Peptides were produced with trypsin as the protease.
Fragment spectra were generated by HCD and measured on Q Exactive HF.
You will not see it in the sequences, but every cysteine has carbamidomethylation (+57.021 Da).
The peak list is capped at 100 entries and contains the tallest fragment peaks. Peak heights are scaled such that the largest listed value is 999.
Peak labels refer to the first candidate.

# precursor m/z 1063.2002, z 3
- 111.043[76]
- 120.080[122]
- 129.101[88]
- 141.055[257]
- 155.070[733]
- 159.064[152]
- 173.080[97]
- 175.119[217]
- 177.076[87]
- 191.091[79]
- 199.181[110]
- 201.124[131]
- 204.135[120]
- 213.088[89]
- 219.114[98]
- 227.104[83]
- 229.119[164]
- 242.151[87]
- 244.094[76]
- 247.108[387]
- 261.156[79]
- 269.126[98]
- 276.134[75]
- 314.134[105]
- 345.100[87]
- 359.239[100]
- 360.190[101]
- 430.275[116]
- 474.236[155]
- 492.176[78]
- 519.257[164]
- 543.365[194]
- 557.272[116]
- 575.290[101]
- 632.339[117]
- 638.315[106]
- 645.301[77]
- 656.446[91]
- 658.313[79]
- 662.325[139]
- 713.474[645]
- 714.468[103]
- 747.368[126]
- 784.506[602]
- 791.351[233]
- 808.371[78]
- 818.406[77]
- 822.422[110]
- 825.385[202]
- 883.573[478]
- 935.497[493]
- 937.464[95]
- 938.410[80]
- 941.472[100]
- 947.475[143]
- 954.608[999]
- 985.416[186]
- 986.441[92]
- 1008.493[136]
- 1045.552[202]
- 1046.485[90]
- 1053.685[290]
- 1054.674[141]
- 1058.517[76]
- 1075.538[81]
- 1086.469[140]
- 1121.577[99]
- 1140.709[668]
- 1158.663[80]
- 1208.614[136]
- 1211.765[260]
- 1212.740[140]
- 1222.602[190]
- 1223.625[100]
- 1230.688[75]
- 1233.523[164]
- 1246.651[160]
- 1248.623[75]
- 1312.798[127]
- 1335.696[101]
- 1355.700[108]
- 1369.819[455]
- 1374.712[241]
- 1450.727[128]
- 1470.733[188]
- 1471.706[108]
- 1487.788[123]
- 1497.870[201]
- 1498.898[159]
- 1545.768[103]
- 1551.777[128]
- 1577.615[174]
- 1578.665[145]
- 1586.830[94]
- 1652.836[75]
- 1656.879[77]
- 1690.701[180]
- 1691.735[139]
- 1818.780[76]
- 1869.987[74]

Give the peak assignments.
y1 (175.119), y3 (359.239), y4 (430.275), y5 (543.365), y6 (656.446), y7 (713.474), y8 (784.506), y9 (883.573), y10 (954.608), y11 (1053.685), y12 (1140.709), y13 (1211.765), y14 (1312.798), y15 (1369.819), y16 (1497.870), b5 (662.325), b6 (825.385), b7 (985.416), b8 (1086.469), b9 (1233.523), b12 (1577.615), b13 (1690.701), b14 (1818.780), b15^2+ (938.410), b5-17 (645.301), b6-17 (808.371), int DI-28 (201.124), int DI (229.119), int IQ (242.151), int FNDD (492.176), imm F (120.080)

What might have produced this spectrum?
{"KYQNQYCTFNDDIQGTASVAVAGILAALR": "99%"}

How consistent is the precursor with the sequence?
+0.6 ppm, based on a calculated m/z of 1063.1995.